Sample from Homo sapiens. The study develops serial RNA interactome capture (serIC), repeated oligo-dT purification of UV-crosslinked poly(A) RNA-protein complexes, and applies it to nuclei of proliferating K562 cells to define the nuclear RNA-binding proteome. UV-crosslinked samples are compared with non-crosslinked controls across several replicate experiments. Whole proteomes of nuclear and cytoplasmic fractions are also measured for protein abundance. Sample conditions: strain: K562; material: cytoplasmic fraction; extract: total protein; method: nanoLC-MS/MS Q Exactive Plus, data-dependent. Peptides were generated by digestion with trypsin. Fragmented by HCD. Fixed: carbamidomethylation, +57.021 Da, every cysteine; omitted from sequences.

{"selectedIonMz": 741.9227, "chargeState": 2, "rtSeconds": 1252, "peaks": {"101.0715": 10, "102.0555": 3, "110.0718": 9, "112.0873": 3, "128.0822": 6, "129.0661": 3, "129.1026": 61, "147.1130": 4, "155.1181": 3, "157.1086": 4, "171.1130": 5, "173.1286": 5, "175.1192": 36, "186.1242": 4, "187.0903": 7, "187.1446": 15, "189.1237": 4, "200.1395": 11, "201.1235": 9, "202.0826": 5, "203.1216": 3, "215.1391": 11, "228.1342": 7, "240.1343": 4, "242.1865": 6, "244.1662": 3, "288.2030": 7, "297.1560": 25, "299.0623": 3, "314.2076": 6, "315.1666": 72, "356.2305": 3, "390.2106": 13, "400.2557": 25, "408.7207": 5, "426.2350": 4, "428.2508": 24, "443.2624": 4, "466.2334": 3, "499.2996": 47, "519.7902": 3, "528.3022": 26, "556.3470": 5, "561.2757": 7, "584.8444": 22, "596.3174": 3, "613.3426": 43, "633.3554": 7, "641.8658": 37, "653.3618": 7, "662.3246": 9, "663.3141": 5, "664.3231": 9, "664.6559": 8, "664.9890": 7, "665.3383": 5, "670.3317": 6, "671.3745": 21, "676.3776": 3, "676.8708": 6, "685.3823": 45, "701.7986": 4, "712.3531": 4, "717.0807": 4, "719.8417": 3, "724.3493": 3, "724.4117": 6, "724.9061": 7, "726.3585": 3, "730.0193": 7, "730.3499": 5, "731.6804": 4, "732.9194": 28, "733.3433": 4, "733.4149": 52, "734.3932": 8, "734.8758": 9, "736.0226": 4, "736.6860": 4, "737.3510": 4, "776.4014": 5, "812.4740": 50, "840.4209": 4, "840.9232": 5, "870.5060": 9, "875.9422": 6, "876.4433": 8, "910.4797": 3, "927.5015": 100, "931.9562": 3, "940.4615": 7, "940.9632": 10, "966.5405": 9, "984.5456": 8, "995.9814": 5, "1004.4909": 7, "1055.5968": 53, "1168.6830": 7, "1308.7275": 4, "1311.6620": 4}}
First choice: ISNLKDAKNPNLR (confidence 99%)
Mods: none
Formula: C63H111N21O20
Calculated mass: 1481.8314 Da
Error: -0.4 ppm
Backbone bonds with an ion: 10 of 12
Protein: Transcription elongation factor A protein 1 (TCEA1, P23193)
Organism: Homo sapiens
Observed mass: 1481.831 Da
Residues whose order the peaks leave open: A7-K8, P10-N11
Fragment assignments:
927.5015,y8
315.1666,b3
1055.5968,y9
733.4149,prec-NH3 2+
812.4740,y7
499.2996,y4
685.3823,y12 2+
613.3426,y5
641.8658,y11 2+
175.1192,y1
732.9194,prec-H2O 2+
528.3022,y9 2+
400.2557,a4
297.1560,b3-H2O
428.2508,b4
584.8444,y10 2+
671.3745,b6
200.1395,internal AK
966.5405,b9-H2O
870.5060,b8
201.1235,b2
984.5456,b9
633.3554,y11-NH3 2+
1168.6830,y10
228.1342,internal NL
653.3618,b6-H2O
288.2030,y2
242.1865,internal LK
676.8708,y12-NH3 2+
173.1286,a2
556.3470,b5
202.0826,internal SN
1308.7275,b12
443.2624,internal SNLK
157.1086,y1-H2O
519.7902,y9-NH3 2+
910.4797,y8-NH3
112.0873,immonium R-NH3
676.3776,y12-H2O 2+
596.3174,y5-NH3
356.2305,internal NLK